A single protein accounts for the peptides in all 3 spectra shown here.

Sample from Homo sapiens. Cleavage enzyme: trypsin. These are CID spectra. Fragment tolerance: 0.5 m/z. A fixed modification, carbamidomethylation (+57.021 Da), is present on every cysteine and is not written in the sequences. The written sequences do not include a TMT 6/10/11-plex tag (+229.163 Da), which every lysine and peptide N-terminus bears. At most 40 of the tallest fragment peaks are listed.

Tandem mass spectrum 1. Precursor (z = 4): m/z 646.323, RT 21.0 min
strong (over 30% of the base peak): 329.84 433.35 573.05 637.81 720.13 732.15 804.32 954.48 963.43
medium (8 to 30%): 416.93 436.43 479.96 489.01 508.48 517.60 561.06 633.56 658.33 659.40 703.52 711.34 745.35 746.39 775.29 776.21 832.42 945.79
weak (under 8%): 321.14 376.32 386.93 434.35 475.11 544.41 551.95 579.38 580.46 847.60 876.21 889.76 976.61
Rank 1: LSSEVSGSGSGNFGEEGNPQGK, 99%
Annotation:
376.32	y1
433.35	y2
658.33	y4
329.84	y4++
386.93	y5++
573.05	y9++
703.52	y11++
732.15	y12++
775.29	y13++
847.60	y15++
745.35	b5
832.42	b6
976.61	b8
720.13	b13++
963.43	b18++
580.46	b11-H2O++
434.35	y2 iso1
659.40	y4 iso1
746.39	b5 iso1

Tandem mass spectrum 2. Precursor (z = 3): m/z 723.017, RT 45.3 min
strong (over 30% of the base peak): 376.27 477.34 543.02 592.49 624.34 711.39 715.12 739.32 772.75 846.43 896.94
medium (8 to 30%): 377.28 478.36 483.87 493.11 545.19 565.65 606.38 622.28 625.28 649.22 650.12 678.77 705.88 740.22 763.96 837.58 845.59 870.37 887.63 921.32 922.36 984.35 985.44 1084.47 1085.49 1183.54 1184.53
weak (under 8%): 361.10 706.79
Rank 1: EADSSSDYVNMDFTK, 99%
Annotation:
376.27	y1
477.34	y2
624.34	y3
739.32	y4
870.37	y5
545.19	b3
921.32	b7
1084.47	b8
543.02	b8++
1183.54	b9
592.49	b9++
649.22	b10++
715.12	b11++
772.75	b12++
606.38	y3-H2O
361.10	y4-H2O++
705.88	b11-H2O++
377.28	y1 iso1
478.36	y2 iso1
625.28	y3 iso1
740.22	y4 iso1
922.36	b7 iso1
1085.49	b8 iso1

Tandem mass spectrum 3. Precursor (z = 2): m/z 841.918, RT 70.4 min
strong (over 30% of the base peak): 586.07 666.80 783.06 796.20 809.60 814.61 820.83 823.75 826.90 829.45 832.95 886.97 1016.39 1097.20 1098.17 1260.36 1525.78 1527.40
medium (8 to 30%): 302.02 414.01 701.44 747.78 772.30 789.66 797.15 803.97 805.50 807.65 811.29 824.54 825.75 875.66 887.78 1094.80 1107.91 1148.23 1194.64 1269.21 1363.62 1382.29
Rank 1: AIGDGEDEMLFTR, 99%
Annotation:
796.20	y6
1097.20	y9
1269.21	y11
1382.29	y12
414.01	b2
586.07	b4
772.30	b6
886.97	b7
1016.39	b8
1260.36	b10
832.95	prec-H2O++
797.15	y6 iso1
887.78	b7 iso1
1098.17	y9 iso1

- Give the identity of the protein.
  Insulin receptor substrate 4 (IRS4, O14654).

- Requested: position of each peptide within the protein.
  AIGDGEDEMLFTR (385-397), LSSEVSGSGSGNFGEEGNPQGK (456-477), EADSSSDYVNMDFTK (914-928).

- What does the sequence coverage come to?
  50 of 1257 amino acid residues (4%).